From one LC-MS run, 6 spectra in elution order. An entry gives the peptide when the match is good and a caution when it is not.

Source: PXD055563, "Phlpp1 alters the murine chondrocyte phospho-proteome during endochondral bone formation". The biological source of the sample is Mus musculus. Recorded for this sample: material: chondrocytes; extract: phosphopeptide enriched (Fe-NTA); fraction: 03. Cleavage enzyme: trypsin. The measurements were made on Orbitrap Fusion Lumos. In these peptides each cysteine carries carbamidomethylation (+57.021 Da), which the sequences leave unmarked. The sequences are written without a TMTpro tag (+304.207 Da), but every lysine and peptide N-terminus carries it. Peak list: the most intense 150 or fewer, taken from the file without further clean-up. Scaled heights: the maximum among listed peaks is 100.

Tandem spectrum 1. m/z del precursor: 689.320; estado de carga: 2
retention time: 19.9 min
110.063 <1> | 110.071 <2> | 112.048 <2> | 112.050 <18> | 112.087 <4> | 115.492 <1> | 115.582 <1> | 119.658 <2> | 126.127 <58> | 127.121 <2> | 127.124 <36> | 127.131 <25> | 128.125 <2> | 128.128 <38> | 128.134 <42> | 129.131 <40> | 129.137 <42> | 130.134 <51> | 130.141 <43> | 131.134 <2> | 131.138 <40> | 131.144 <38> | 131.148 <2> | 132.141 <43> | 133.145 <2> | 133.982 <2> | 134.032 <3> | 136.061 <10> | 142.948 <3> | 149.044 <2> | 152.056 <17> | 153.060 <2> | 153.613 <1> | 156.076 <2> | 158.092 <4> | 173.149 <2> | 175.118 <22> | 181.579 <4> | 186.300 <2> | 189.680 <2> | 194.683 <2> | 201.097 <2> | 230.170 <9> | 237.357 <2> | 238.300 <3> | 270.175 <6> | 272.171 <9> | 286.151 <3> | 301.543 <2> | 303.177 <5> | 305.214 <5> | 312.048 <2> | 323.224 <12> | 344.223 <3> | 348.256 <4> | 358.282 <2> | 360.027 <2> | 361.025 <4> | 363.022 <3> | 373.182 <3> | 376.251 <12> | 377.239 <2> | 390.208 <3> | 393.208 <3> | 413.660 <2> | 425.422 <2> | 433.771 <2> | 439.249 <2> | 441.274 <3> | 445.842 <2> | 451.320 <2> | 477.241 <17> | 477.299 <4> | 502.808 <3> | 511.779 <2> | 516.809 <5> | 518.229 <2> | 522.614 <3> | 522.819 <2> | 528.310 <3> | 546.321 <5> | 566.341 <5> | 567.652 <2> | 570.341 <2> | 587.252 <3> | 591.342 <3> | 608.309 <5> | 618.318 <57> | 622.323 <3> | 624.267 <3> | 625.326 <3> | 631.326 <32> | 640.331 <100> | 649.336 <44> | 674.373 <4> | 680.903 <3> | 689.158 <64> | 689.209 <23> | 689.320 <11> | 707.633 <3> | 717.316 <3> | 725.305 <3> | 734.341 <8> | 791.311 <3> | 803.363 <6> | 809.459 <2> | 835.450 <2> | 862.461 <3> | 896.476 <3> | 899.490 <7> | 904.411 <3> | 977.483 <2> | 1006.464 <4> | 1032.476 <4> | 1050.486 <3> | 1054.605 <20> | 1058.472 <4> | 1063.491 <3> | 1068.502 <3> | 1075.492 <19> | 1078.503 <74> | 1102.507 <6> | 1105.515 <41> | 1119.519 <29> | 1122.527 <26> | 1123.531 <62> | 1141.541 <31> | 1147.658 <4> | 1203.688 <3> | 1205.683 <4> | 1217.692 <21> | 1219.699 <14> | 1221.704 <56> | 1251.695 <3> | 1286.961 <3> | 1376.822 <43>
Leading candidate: ATS[Phospho]QESSQR
Probability correct: 99%
Mods: phosphorylation on S3; Elemental formula: C45[13C]7H90N15[15N]2O24P; Residues whose order the peaks leave open: Q4-E5
Peak assignments:
mz,ion
112.087,immonium R-17
126.127,reporter ion
127.121,reporter ion
127.124,reporter ion
127.131,reporter ion
128.125,reporter ion
128.128,reporter ion
128.134,reporter ion
129.131,reporter ion
129.137,reporter ion
130.134,reporter ion
130.141,reporter ion
131.134,reporter ion
131.138,reporter ion
131.144,reporter ion
131.148,reporter ion
132.141,reporter ion
133.145,reporter ion
158.092,y(1)-17
175.118,y(1)
286.151,y(2)-17
303.177,y(2)
305.214,whole tag
348.256,a(1)
373.182,y(3)-17
376.251,b(1)
390.208,y(3)
477.241,y(4)
477.299,b(2)
546.321,b(3)-98
640.331,parent-98^2+
674.373,b(4)-98
689.320,parent^2+
717.316,y(6)-17
734.341,y(6)
803.363,y(7)-98
904.411,y(8)-98
977.483,b(7)-98

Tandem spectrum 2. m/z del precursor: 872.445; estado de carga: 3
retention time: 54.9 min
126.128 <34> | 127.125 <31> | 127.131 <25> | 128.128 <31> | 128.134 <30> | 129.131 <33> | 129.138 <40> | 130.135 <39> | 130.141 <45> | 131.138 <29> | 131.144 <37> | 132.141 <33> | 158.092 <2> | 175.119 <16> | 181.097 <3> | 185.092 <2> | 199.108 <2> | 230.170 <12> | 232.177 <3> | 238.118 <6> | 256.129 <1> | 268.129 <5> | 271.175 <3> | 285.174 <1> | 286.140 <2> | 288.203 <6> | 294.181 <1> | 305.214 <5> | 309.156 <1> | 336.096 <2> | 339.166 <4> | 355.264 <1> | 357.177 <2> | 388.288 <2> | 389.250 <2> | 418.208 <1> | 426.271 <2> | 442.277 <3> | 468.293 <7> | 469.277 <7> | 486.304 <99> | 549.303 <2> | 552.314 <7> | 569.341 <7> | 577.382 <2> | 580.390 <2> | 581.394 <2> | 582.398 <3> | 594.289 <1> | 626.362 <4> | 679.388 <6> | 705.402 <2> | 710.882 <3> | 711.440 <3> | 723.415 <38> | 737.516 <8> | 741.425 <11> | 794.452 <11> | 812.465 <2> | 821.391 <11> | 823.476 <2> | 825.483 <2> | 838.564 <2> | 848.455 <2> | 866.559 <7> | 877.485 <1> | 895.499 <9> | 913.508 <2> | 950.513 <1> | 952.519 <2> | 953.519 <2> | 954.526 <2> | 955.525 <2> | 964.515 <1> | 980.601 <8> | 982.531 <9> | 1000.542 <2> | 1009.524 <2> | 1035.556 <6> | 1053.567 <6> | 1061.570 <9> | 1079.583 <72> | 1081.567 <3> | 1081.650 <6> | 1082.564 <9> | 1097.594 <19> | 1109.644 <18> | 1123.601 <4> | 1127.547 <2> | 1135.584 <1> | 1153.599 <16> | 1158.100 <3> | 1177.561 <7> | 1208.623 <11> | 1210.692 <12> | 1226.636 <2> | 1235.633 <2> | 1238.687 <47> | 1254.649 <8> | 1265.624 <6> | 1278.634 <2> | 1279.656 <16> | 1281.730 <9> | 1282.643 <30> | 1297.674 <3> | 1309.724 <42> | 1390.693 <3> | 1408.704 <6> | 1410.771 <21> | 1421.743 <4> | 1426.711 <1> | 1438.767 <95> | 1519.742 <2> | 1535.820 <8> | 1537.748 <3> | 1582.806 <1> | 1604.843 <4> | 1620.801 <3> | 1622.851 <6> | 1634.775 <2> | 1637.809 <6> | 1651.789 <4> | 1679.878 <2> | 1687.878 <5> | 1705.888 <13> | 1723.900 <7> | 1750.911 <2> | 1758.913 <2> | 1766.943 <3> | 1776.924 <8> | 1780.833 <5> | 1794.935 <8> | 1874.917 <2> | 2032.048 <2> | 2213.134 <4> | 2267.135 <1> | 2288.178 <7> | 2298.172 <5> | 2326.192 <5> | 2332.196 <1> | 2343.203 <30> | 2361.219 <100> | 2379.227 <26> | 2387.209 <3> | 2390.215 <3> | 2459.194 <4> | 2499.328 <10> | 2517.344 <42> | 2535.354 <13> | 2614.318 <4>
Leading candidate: KENEEAEPSTAPGT[Phospho]PTLR
Probability correct: 99%
Mods: phosphorylation on T14; Elemental formula: C96[13C]14H182N25[15N]4O41P; Residues whose order the peaks leave open: P12-T14
Peak assignments:
mz,ion
126.128,reporter ion
127.125,reporter ion
127.131,reporter ion
128.128,reporter ion
128.134,reporter ion
129.131,reporter ion
129.138,reporter ion
130.135,reporter ion
130.141,reporter ion
131.138,reporter ion
131.144,reporter ion
132.141,reporter ion
158.092,y(1)-17
175.119,y(1)
181.097,int. PT-18
185.092,int. PS
199.108,int. PT
268.129,int. PST-18
271.175,y(2)-17
285.174,y(5)-98^2+
286.140,int. PST
288.203,y(2)
305.214,whole tag
336.096,int. PGT[Phospho]
357.177,int. PSTA
389.250,y(3)
468.293,y(4)-18
469.277,y(4)-17
486.304,y(4)
569.341,y(5)-98
626.362,y(6)-98
710.882,b(7)-18^2+
723.415,y(7)-98
737.516,b(1)
794.452,y(8)-98
821.391,y(7)
838.564,a(2)
866.559,b(2)
895.499,y(9)-98
980.601,b(3)
982.531,y(10)-98
1079.583,y(11)-98
1081.650,a(4)
1109.644,b(4)
1177.561,y(11)
1208.623,y(12)-98
1210.692,a(5)
1238.687,b(5)
1279.656,y(13)-98
1281.730,a(6)
1309.724,b(6)
1408.704,y(14)-98
1410.771,a(7)
1421.743,b(7)-17
1438.767,b(7)
1535.820,b(8)
1537.748,y(15)-98
1604.843,b(9)-18
1622.851,b(9)
1651.789,y(16)-98
1705.888,b(10)-18
1723.900,b(10)
1766.943,a(11)
1776.924,b(11)-18
1780.833,y(17)-98
1794.935,b(11)
2032.048,b(14)-98

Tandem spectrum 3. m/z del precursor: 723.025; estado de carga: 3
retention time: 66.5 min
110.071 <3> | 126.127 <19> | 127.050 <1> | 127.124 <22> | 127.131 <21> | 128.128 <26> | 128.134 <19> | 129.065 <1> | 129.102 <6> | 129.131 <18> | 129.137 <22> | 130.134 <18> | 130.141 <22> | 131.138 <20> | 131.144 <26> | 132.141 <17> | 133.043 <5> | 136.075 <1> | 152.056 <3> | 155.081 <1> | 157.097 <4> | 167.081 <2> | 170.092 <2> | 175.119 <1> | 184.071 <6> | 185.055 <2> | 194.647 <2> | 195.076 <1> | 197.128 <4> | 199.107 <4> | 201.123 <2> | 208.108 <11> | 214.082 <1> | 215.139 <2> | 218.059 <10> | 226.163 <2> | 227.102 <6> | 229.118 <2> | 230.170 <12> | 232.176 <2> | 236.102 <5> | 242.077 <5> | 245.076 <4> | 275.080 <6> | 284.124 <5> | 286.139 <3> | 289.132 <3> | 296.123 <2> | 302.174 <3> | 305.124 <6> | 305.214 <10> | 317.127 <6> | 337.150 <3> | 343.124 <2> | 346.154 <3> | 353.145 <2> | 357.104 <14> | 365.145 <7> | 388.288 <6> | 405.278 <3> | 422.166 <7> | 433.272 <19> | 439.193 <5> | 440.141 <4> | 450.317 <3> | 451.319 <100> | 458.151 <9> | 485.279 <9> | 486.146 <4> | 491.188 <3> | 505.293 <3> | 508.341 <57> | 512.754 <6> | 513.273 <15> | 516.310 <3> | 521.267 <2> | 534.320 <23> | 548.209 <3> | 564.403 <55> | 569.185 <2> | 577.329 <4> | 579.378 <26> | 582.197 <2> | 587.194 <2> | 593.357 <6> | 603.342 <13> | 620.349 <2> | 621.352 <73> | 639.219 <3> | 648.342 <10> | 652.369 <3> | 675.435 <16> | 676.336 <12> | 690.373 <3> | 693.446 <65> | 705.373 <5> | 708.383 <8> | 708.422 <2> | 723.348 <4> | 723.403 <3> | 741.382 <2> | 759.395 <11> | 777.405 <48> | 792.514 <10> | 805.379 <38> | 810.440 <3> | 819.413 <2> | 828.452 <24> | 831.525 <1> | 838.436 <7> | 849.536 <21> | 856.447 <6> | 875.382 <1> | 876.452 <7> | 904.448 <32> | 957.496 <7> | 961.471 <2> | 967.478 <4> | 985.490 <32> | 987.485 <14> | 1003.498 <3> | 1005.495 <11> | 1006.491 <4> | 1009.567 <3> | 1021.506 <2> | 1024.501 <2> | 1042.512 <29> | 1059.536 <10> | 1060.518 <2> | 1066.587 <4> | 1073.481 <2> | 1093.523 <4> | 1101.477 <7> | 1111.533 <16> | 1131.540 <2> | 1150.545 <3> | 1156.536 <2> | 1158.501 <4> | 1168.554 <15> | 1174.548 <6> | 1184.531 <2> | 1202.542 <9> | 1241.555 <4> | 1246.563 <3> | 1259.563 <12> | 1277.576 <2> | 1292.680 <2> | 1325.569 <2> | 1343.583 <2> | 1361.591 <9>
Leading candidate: QTSSS[Phospho]PEGCGVEIK
Probability correct: 99%
Mods: phosphorylation on S5; Elemental formula: C75[13C]14H150N19[15N]4O34PS; Residues whose order the peaks leave open: P6-E7
Peak assignments:
mz,ion
126.127,reporter ion
127.124,reporter ion
127.131,reporter ion
128.128,reporter ion
128.134,reporter ion
129.102,int. GV-28
129.131,reporter ion
129.137,reporter ion
130.134,reporter ion
130.141,reporter ion
131.138,reporter ion
131.144,reporter ion
132.141,reporter ion
133.043,immonium C(cam)
157.097,int. GV
199.107,int. PE-28
201.123,int. VE-28
218.059,int. GC
226.163,y(1)^2+
227.102,int. PE
229.118,int. VE
275.080,int. GCG
284.124,int. PEG
286.139,int. GVE
305.214,whole tag
317.127,int. CGV
405.278,a(1)
433.272,b(1)
451.319,y(1)
516.310,b(2)-18
534.320,b(2)
564.403,y(2)
593.357,a(3)
603.342,b(3)-18
621.352,b(3)
675.435,y(3)-18
693.446,y(3)
708.383,b(4)
777.405,b(5)-98
792.514,y(4)
831.525,y(5)-18
849.536,y(5)
875.382,b(5)
1003.498,b(7)-98
1009.567,y(6)
1060.518,b(8)-98
1066.587,y(7)
1073.481,a(7)
1101.477,b(7)
1158.501,b(8)
1277.576,b(10)-98
1292.680,y(9)

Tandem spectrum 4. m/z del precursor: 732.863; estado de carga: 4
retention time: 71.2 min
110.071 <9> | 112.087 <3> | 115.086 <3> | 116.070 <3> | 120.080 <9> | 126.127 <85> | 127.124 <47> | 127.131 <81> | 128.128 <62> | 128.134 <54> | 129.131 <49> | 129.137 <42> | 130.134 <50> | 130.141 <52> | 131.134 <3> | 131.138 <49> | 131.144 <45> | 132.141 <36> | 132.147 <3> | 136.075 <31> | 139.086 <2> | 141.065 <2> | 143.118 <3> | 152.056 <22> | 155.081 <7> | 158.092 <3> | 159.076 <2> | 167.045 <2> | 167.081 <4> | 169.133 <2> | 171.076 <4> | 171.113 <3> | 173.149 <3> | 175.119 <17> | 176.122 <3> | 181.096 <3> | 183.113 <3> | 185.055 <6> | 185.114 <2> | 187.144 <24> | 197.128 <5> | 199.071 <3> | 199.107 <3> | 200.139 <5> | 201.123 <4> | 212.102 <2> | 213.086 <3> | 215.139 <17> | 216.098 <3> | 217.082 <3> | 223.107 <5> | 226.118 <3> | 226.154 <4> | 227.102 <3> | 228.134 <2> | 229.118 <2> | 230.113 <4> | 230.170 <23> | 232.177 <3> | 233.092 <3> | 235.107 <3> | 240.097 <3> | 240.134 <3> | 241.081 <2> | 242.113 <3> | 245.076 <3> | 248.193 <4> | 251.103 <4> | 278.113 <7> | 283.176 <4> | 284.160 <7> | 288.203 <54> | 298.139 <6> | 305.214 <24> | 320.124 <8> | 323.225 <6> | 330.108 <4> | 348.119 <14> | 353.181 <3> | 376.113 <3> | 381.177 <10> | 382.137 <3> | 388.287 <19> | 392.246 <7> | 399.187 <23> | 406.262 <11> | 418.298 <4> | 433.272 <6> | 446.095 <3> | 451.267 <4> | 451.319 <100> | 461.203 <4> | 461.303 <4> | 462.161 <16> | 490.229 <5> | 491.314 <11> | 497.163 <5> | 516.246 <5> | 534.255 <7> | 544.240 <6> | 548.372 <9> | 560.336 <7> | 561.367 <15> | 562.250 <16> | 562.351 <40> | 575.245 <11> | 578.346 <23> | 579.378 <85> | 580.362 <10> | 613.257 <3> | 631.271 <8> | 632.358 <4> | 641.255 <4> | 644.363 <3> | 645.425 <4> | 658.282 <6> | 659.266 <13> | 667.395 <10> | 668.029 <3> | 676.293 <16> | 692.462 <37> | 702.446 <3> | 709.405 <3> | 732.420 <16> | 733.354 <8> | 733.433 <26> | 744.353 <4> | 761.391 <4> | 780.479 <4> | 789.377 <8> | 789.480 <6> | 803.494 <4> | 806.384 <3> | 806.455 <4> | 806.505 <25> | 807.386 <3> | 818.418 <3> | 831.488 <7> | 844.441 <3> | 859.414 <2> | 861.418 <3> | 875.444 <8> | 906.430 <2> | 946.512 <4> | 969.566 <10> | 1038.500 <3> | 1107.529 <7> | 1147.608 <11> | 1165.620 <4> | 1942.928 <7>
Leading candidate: SVSPGVTQAVVEEHCAS[Phospho]PEEK
Probability correct: 80%
Runners-up: SVSPGVT[Phospho]QAVVEEHCASPEEK [10%]
The fragments leave the site open.
Peak assignments, assuming the first:
mz,ion
110.071,immonium H
126.127,reporter ion
127.124,reporter ion
127.131,reporter ion
128.128,reporter ion
128.134,reporter ion
129.131,reporter ion
129.137,reporter ion
130.134,reporter ion
130.141,reporter ion
131.134,reporter ion
131.138,reporter ion
131.144,reporter ion
132.141,reporter ion
132.147,reporter ion
242.113,int. SPG
284.160,int. VSP
305.214,whole tag
392.246,b(1)
451.319,y(1)
491.314,b(2)
560.336,b(3)-18
562.351,y(2)-18
578.346,b(3)
580.362,y(2)
709.405,y(3)
803.494,a(6)
806.455,y(4)
831.488,b(6)
946.512,y(6)-98

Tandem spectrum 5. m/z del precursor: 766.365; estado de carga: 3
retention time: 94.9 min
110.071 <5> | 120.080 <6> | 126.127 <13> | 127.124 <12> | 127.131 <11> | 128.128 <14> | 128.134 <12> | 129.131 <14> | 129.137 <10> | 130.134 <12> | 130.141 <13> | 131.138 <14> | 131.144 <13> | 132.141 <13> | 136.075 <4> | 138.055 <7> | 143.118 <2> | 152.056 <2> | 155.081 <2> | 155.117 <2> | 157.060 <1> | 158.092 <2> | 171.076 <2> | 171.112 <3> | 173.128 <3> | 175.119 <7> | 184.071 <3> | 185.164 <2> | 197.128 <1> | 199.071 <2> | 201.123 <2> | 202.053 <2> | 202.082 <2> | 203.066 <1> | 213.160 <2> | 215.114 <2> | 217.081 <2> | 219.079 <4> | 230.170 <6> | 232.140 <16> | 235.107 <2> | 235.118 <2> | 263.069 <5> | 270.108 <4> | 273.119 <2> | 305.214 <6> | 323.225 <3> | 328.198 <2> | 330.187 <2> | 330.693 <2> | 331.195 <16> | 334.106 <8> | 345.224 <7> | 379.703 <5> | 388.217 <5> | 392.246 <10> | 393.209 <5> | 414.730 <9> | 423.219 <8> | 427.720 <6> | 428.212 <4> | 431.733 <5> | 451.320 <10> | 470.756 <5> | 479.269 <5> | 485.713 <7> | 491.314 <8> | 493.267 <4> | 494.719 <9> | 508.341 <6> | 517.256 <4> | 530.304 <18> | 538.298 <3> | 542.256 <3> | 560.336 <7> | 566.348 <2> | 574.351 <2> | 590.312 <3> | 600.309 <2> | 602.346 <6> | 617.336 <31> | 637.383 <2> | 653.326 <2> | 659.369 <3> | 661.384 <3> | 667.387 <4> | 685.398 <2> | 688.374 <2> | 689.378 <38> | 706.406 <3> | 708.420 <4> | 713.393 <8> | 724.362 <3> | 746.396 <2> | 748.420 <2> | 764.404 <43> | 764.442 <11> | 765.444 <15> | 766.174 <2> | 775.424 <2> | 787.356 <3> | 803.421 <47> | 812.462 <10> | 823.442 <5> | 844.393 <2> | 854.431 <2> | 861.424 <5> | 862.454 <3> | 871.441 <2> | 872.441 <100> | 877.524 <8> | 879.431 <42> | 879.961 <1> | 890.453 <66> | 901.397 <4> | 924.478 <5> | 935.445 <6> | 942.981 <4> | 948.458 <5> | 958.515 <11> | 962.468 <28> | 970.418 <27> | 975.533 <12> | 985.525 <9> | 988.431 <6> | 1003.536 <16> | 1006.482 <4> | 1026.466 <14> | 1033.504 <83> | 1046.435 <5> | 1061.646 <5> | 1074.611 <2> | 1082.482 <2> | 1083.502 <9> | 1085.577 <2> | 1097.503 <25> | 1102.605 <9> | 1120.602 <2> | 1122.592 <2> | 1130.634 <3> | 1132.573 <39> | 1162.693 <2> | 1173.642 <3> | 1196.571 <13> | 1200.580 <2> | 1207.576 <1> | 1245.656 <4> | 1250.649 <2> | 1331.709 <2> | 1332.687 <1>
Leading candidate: SVS[Phospho]ENSLVAM[Oxidation]DFSGQIGR
Probability correct: 99%
Mods: phosphorylation on S3 and oxidation on M10; Elemental formula: C87[13C]7H155N24[15N]2O36PS; Residues whose order the peaks leave open: S3-E4, G14-Q15
Peak assignments:
mz,ion
120.080,immonium F
126.127,reporter ion
127.124,reporter ion
127.131,reporter ion
128.128,reporter ion
128.134,reporter ion
129.131,reporter ion
129.137,reporter ion
130.134,reporter ion
130.141,reporter ion
131.138,reporter ion
131.144,reporter ion
132.141,reporter ion
143.118,int. VA-28
158.092,y(1)-17
171.112,int. VA
173.128,int. SL-28
175.119,y(1)
184.071,int. NS-18
185.164,int. LV-28
201.123,int. SL
202.082,int. NS
213.160,int. LV
215.114,y(2)-17
219.079,int. AM[Oxidation]
232.140,y(2)
235.107,int. FS
263.069,int. M[Oxidation]D
273.119,int. SGQ
305.214,whole tag
328.198,y(3)-17
334.106,int. AM[Oxidation]D
345.224,y(3)
392.246,b(1)
491.314,b(2)
530.304,y(5)
560.336,b(3)-98
600.309,y(6)-17
617.336,y(6)
689.378,b(4)-98
746.396,y(7)-18
764.404,y(7)
787.356,b(4)
803.421,b(5)-98
861.424,y(8)-18
879.431,y(8)
890.453,b(6)-98
901.397,b(5)
962.468,y(9)-64
970.418,b(6)-18
988.431,b(6)
1003.536,b(7)-98
1026.466,y(9)
1033.504,y(10)-64
1083.502,b(7)-18
1097.503,y(10)
1102.605,b(8)-98
1132.573,y(11)-64
1173.642,b(9)-98
1196.571,y(11)
1200.580,b(8)
1245.656,y(12)-64
1332.687,y(13)-64

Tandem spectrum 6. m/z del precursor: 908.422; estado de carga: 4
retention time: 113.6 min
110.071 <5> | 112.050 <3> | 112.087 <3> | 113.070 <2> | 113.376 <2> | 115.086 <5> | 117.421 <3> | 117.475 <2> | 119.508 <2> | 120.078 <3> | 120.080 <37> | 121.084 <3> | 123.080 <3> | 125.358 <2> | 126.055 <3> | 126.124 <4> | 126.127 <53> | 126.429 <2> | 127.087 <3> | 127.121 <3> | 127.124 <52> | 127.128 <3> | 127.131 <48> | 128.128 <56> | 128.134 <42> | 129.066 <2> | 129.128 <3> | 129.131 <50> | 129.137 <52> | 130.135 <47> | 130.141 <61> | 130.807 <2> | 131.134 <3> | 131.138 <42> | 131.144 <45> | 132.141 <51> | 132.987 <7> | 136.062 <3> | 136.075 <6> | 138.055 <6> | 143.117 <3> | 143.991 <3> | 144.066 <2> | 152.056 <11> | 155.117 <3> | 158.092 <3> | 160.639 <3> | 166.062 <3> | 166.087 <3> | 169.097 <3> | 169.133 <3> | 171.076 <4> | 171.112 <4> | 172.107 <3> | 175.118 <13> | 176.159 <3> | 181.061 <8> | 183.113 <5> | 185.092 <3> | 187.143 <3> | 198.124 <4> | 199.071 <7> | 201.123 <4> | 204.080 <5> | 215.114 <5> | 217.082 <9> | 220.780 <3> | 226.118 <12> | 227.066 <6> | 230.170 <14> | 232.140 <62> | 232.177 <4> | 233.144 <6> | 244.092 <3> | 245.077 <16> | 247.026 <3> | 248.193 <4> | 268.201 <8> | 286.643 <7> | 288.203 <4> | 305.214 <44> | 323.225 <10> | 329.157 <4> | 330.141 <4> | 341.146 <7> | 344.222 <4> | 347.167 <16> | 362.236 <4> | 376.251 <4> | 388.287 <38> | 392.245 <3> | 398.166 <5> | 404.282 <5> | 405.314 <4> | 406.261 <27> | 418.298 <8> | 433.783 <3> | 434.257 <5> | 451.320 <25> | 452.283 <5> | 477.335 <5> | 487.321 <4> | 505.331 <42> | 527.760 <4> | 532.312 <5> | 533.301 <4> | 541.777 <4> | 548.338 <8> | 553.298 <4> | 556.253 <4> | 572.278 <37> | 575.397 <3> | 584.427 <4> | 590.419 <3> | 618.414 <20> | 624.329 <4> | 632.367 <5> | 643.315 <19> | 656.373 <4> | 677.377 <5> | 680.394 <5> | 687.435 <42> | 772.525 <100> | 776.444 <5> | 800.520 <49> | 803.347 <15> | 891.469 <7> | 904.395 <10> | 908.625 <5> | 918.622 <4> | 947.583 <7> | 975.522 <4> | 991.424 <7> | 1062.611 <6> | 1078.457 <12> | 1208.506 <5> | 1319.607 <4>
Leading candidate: TVLS[Phospho]LFDEDEDKVEDESSTCAPQDGR
Probability correct: 99%
Mods: phosphorylation on S4; Elemental formula: C136[13C]14H239N34[15N]4O61PS; Residues whose order the peaks leave open: S4-E16, P22-Q23
Peak assignments:
mz,ion
112.087,immonium R-17
120.080,immonium F
121.084,immonium F isotope
126.124,reporter ion
126.127,reporter ion
127.121,reporter ion
127.124,reporter ion
127.128,reporter ion
127.131,reporter ion
128.128,reporter ion
128.134,reporter ion
129.128,reporter ion
129.131,reporter ion
129.137,reporter ion
130.135,reporter ion
130.141,reporter ion
131.134,reporter ion
131.138,reporter ion
131.144,reporter ion
132.141,reporter ion
158.092,y(1)-17
169.097,int. AP
175.118,y(1)
198.124,int. PQ-28
199.071,int. ES-18
215.114,y(2)-17
217.082,int. ES
226.118,int. PQ
227.066,int. DE-18
232.140,y(2)
233.144,y(2) isotope
244.092,int. QD
245.077,int. DE
286.643,y(5)^2+
305.214,whole tag
329.157,y(3)-18
330.141,y(3)-17
341.146,int. PQD
347.167,y(3)
398.166,int. PQDG
406.261,b(1)
477.335,a(2)
487.321,b(2)-18
505.331,b(2)
548.338,int. DK
572.278,y(5)
590.419,a(3)
618.414,b(3)
643.315,y(6)
677.377,int. EDK
687.435,b(4)-98
776.444,int. EDKV
800.520,b(5)-98
803.347,y(7)
904.395,y(8)
947.583,b(6)-98
991.424,y(9)
1062.611,b(7)-98
1078.457,y(10)